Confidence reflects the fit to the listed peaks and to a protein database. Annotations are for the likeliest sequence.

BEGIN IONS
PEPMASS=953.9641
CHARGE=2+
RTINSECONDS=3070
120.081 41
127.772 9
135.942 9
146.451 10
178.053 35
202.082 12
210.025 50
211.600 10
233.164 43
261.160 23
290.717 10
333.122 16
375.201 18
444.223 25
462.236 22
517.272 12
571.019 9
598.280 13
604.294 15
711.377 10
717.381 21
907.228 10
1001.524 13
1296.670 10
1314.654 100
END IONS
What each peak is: 604.29 [y(5)]; 717.38 [y(6)]; 1001.52 [y(9)]; 1314.65 [y(12)]; 261.16 [b(2)]; 375.20 [b(3)]; 462.24 [b(4)]; 444.22 [b(4)-H2O]; 233.16 [a(2)]; 202.08 [internal NS]; 333.12 [internal NSM]; 598.28 [internal PTDANV]; 120.08 [F immonium]
Suggested sequence: FINSMPTDANVLNEVDK, 90%
Modified residues: none
Elemental formula: C82H131N21O29S
Share of listed intensity explained: 66%
Bonds covered: 7 of 16
Precursor neutral mass: 1905.914 Da

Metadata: The enzyme used for digestion was trypsin. Fragment spectra were generated by HCD and measured on Q Exactive.